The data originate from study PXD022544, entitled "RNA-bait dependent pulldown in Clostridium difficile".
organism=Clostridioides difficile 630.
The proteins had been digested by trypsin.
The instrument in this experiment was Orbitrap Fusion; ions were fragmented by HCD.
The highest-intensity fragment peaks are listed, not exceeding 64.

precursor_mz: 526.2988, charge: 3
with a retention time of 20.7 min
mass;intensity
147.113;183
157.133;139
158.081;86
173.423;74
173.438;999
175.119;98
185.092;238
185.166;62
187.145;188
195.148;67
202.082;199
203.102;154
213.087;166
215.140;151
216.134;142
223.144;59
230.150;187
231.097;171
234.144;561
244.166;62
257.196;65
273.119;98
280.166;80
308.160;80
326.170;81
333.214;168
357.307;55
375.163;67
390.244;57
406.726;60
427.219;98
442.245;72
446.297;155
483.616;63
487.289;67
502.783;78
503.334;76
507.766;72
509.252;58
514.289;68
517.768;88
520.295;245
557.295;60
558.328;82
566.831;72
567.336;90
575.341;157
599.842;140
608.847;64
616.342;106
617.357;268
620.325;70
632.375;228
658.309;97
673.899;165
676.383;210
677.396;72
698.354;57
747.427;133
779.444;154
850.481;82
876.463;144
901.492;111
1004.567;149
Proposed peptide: ETITKKEATELVSK
Posterior probability: 99%
Other candidates: none in contention
Modifications: none | Molecular formula: C68H121N17O25 | Theoretical neutral mass: 1575.8720 Da | Backbone bonds with an ion: 12 of 13 | Protein's organism: Clostridioides difficile | Observed mass: 1575.875 Da
Fragment matches: 147.113 y1, 203.102 a2, 213.087 b2-H2O, 215.140 y4-NH3 2+, 216.134 y2-H2O, 230.150 internal TK, 231.097 b2, 234.144 y2, 257.196 internal KK, 326.170 b3-H2O, 333.214 y3, 406.726 b7-H2O 2+, 427.219 b4-H2O, 442.245 b8-H2O 2+, 446.297 y4, 487.289 internal TKKE, 502.783 y9 2+, 520.295 prec-H2O 3+, 557.295 b10-H2O 2+, 558.328 y10-NH3 2+, 566.831 y10 2+, 567.336 y10 2+ M+1, 575.341 y5, 608.847 y11-NH3 2+, 617.357 y11 2+, 673.899 y12 2+, 676.383 y6, 747.427 y7, 876.463 y8, 901.492 b8, 1004.567 y9